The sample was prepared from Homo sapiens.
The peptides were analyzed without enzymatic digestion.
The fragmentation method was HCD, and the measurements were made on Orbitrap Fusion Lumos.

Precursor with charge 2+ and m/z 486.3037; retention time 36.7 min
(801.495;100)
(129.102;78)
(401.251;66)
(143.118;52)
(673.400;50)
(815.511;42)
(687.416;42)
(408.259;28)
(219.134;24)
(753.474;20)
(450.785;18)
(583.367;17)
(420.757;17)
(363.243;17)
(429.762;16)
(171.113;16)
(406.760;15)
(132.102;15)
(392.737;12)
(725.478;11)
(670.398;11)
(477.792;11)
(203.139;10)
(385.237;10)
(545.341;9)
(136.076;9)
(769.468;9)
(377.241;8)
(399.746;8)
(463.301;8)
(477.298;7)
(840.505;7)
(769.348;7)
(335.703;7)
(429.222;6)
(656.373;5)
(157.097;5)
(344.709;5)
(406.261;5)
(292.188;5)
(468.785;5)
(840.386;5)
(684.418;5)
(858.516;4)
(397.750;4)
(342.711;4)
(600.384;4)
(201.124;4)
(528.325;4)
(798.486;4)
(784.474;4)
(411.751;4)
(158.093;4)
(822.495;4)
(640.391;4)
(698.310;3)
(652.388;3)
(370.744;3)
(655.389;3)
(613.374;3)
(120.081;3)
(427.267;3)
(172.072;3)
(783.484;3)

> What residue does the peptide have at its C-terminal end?
The residue is leucine or isoleucine (L/I).

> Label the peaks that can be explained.
132.102	y1 +L
219.134	y2 +S
545.341	y5 +RGI
673.400	y6 +Q
801.495	y7 +K
401.251	y7^2
450.785	y8^2 +V
171.113	b2 +AV
427.267	b4 +KQ
583.367	b5 +R
292.188	b5^2
640.391	b6 +G
753.474	b7 +I
377.241	b7^2
840.505	b8 +S
420.757	b8^2
201.124	y2-H2O
655.389	y6-H2O
656.373	y6-NH3
783.484	y7-H2O
784.474	y7-NH3
392.737	y7-NH3^2
822.495	b8-H2O
411.751	b8-H2O^2
143.118	a2
725.478	a7
477.298	prec-H2O^2
477.792	prec-NH3^2

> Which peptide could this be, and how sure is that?
AVKQRGISL
Reliability: secure, 99%
Next best: none

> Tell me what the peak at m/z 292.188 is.
Ion b5^2 is the peak at m/z 292.188: the first 5 residues (AVKQR), charge 2+.

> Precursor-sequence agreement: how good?
Referenced to the computed m/z of 486.3035, the error is +0.5 ppm.

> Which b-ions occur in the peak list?
b2, b4, b5, b6, b7 and b8.

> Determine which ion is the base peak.
m/z 801.495 corresponds to y7, i.e. the last 7 residues (KQRGISL), charge 1+.